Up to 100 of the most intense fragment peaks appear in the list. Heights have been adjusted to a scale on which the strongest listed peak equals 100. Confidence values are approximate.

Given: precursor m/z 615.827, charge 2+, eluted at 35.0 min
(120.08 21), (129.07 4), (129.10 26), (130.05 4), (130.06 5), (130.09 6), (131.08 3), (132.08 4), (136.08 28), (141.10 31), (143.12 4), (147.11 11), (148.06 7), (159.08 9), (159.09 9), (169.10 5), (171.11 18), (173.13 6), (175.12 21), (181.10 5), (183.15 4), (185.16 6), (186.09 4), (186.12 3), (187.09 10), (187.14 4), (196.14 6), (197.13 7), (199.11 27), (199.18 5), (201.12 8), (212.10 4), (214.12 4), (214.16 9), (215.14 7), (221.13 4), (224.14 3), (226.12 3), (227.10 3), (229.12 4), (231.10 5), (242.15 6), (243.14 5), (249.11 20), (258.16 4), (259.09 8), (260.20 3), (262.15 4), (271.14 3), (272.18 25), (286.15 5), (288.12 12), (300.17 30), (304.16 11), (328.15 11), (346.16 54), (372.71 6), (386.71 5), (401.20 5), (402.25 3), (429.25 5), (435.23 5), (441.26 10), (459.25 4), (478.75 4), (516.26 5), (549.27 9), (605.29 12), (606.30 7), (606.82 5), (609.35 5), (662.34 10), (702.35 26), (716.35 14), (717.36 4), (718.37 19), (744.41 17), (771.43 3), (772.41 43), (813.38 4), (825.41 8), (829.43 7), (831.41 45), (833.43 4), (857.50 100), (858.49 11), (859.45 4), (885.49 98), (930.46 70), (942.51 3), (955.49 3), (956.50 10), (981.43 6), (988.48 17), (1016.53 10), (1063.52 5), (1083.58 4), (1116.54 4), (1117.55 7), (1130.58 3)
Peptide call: LGNRPAYLPTE (prob. 0.99)
PTMs: none
Formula: C55H87N15O17
Calculated monoisotopic mass: 1229.6404 Da
Explained intensity: 37%
Bonds covered: 8 of 10
Measured neutral mass: 1229.639 Da
Peptide ends: one end was not made by the enzyme
Order taken from the database: N3-R4, P5-A6
Fragment annotation: a_8 857.50, b_8 885.49, y_3 346.16, b_7 772.41, imm. Y 136.08, y_2 249.11, b_2 171.11, a_7 744.41, y_3-H2O 328.15, b_4 441.26, y_1 148.06, y_10 1117.55, b_7^2 386.71, prec-H2O^2 606.82, y_2-H2O 231.10, b_6 609.35, y_4 459.25, a_2 143.12, y_1-H2O 130.05

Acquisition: Proteolysis: trypsin. MS/MS acquired on Orbitrap Fusion Lumos.